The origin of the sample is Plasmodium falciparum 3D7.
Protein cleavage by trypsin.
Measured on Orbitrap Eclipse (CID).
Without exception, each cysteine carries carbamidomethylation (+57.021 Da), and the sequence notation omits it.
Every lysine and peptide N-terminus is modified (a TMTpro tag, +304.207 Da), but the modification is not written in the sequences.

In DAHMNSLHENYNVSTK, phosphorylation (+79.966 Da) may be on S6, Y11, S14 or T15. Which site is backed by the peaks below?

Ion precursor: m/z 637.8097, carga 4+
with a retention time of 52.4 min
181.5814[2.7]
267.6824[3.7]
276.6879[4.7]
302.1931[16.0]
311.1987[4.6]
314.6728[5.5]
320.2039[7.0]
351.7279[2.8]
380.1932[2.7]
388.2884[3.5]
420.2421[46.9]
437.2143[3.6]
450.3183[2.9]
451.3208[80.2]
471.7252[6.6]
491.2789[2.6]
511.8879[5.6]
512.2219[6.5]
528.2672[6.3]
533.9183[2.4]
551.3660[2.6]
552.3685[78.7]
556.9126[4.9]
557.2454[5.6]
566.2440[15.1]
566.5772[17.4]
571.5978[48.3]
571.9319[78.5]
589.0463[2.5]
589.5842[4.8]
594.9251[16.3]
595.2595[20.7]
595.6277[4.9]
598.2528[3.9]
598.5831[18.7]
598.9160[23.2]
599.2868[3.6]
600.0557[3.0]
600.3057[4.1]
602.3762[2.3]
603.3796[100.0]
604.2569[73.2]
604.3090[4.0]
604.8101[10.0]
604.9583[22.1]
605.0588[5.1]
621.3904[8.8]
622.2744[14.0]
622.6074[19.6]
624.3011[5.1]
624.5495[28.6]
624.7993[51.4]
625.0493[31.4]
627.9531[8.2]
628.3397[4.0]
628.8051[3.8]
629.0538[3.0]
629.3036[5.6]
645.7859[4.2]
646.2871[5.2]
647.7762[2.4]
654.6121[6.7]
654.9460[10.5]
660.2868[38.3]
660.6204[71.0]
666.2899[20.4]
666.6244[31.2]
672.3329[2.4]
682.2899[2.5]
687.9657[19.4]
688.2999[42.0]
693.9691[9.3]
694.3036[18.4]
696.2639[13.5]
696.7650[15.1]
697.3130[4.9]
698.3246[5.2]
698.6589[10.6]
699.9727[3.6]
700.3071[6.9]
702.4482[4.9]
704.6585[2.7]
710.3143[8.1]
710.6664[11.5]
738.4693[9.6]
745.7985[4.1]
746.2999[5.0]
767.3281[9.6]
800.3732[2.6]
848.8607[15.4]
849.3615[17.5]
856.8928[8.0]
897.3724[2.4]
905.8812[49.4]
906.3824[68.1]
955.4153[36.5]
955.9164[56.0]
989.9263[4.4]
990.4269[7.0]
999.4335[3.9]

The site that agrees with b10+++ at 511.8879, b8++ at 645.7859 and b10++ at 767.3281 is S6 and not Y11. The observation of b12+++ at 604.2569, b12++ at 905.8812 and b13++ at 955.4153 is consistent with S6 and inconsistent with S14. S6 fits y2 at 552.3685, b12+++ at 604.2569 and b12++ at 905.8812; the alternative, T15, fails to. The modification is located at S6, i.e. DAHMNS[Phospho]LHENYNVSTK.

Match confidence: high
Peak annotations: 267.6824 is y2-H2O++, 276.6879 is y2++, 311.1987 is y3-H2O++, 314.6728 is b3++, 320.2039 is y3++, 380.1932 is b4++, 420.2421 is b1, 437.2143 is b5++, 451.3208 is y1, 471.7252 is b6-H3PO4++, 491.2789 is b2, 511.8879 is b10+++, 512.2219 is b10+++ M+1, 528.2672 is b7-H3PO4++, 552.3685 is y2, 566.2440 is b11+++, 566.5772 is b11+++ M+1, 604.2569 is b12+++, 621.3904 is y3-H2O, 628.3397 is b3, 645.7859 is b8++, 646.2871 is b8++ M+1, 666.2899 is b14+++, 666.6244 is b14+++ M+1, 699.9727 is b15+++, 700.3071 is b15+++ M+1, 738.4693 is y4, 767.3281 is b10++, 848.8607 is b11++, 849.3615 is b11++ M+1, 856.8928 is b12-H3PO4++, 897.3724 is b12-NH3++, 905.8812 is b12++, 906.3824 is b12++ M+1, 955.4153 is b13++, 955.9164 is b13++ M+1, 989.9263 is b14-H2O++, 990.4269 is b14-NH3++